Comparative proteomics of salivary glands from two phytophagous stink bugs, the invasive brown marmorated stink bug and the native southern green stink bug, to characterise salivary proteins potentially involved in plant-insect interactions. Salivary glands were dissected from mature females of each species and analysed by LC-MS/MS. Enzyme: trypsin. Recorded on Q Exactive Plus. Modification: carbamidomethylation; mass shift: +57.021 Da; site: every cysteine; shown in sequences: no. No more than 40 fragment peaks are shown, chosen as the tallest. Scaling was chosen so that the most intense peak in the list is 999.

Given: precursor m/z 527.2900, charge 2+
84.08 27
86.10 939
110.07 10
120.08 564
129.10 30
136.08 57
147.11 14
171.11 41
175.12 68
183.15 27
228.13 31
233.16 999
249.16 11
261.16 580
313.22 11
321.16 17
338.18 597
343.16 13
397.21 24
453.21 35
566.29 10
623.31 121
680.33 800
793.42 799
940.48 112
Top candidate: LFIGGLDYR (0.75) or IFIGGLDYR (0.20)
Peak labels, taking the likeliest candidate:
- L/I immonium, 86.10
- F immonium, 120.08
- Y immonium, 136.08
- internal IG, 171.11
- y1, 175.12
- internal IGG, 228.13
- a2, 233.16
- b2, 261.16
- y2-NH3, 321.16
- y2, 338.18
- internal GGLD, 343.16
- y7 2+, 397.21
- y3, 453.21
- y4, 566.29
- y5, 623.31
- y6, 680.33
- y7, 793.42
- y8, 940.48